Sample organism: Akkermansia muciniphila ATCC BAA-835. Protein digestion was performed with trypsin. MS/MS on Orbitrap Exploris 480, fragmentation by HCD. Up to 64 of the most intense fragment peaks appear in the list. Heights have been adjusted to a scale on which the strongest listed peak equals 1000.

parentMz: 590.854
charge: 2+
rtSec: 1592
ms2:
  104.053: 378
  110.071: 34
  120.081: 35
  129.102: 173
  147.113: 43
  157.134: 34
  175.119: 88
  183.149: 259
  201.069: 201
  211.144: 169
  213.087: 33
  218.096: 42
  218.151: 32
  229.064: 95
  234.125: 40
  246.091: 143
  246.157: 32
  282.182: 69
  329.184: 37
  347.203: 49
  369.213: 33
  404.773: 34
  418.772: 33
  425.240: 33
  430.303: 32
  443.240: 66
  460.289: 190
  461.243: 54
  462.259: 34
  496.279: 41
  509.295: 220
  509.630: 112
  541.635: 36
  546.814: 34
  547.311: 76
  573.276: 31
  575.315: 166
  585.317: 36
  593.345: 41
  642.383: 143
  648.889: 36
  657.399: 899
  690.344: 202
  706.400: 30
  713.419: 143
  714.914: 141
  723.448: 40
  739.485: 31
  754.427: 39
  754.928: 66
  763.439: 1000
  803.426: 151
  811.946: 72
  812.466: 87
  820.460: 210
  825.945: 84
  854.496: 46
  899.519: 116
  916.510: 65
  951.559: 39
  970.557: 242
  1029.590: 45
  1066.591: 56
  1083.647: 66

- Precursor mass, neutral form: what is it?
  1179.693 Da, from (m/z − 1.00728) × 2.

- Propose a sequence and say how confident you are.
  PLASVAPDLVAK
Probability correct: 99%

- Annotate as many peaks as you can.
  y(1)-H2O = 129.10 | y(1) = 147.11 | a(2) = 183.15 | b(2) = 211.14 | y(2) = 218.15 | b(3) = 282.18 | b(4) = 369.21 | y(4) = 430.30 | y(6) = 642.38 | y(7) = 713.42 | y(9) = 899.52 | y(10) = 970.56 | y(11) = 1083.65

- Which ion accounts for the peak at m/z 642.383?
  You are looking at y(6) at m/z 642.383, which corresponds to the last 6 residues (PDLVAK), charge 1+.

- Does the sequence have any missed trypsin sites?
  None.